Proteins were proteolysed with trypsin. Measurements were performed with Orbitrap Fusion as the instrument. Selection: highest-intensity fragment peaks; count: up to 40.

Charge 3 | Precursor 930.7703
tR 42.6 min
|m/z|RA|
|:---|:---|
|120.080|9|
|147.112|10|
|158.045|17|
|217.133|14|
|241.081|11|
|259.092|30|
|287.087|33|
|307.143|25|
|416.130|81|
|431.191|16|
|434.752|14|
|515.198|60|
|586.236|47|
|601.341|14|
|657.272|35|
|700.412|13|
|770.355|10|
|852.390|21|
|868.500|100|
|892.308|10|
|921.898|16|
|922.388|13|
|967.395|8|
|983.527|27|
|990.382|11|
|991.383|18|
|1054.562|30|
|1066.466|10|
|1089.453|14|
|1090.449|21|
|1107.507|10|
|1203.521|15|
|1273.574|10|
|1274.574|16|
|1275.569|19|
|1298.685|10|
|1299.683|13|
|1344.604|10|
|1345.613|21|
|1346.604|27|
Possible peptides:
  FEDNPFSDPTIDNPFADPAVQQVAR | good, 90%
Formula: C124H180N32O42
Theoretical neutral mass: 2789.2933 Da
Precursor error: -1.5 ppm
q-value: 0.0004
Precursor neutral mass: 2789.289 Da
Fragment annotation: [(120.080, "imm F"), (431.191, "int PFAD"), (434.752, "y8 2+"), (601.341, "y5"), (700.412, "y6"), (868.500, "y8"), (983.527, "y9"), (1054.562, "y10"), (1298.685, "y12"), (1299.683, "y12 M+1")]